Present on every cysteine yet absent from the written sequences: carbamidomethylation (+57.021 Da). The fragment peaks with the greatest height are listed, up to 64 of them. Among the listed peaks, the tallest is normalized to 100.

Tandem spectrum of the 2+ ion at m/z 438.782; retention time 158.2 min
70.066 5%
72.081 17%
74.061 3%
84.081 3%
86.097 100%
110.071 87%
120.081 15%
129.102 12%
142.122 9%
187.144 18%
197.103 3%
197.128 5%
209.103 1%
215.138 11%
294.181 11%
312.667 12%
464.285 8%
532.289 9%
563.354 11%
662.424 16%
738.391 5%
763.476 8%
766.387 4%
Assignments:
| m/z | ion |
|---|---|
| 72.081 | immonium V |
| 74.061 | immonium T |
| 84.081 | immonium K-NH3 |
| 86.097 | immonium L/I |
| 120.081 | immonium F |
| 129.102 | y1-H2O |
| 187.144 | a2 |
| 197.128 | b2-H2O |
| 215.138 | b2 |
| 294.181 | y2 |
| 464.285 | y4 |
| 563.354 | y5 |
| 662.424 | y6 |
| 763.476 | y7 |
Proposed peptides:
* LTVVGIFK (99%)
Elemental formula: C43H73N9O10; Theoretical neutral mass: 875.5480 Da; Bonds covered: 5 of 7; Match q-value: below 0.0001; Organism: Pseudomonas putida; Neutral mass: 875.549 Da; Stretches of unproven order: G5-I6, F7-K8

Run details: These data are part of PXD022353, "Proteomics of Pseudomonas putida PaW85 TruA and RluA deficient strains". The origin of the sample is Pseudomonas putida KT2440. Experimental condition: strain: PaW85 (KT2440 isogenic); material: whole cells; genotype: rluA deletion; medium: M9 glucose + casamino acids; time: mid-log phase. Protease: trypsin. Mass spectrometer: LTQ Orbitrap XL.